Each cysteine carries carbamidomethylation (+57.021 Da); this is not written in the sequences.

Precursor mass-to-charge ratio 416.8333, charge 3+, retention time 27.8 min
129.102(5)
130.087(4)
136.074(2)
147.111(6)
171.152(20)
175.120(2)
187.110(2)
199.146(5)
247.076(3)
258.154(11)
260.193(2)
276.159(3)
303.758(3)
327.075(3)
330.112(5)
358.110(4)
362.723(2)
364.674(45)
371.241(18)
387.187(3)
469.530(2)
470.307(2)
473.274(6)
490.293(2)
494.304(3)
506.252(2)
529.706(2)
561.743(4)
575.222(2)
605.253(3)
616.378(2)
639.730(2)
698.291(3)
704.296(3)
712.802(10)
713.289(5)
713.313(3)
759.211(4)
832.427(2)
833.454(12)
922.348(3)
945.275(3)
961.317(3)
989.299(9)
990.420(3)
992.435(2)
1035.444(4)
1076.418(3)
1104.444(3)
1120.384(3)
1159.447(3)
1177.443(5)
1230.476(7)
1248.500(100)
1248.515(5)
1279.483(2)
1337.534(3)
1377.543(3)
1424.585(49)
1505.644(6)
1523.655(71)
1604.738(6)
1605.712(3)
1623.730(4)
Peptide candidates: unknown
Observed mass: 1247.478 Da

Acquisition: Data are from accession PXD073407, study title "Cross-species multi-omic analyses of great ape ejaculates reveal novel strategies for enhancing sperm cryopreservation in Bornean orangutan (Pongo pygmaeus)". Species in the dataset: Pan troglodytes and Pongo pygmaeus. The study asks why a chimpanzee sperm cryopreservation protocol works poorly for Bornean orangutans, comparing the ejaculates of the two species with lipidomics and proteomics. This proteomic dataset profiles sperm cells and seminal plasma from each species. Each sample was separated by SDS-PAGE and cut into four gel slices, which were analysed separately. The sample: material: seminal plasma. Digested with trypsin. Instrument | Orbitrap Fusion.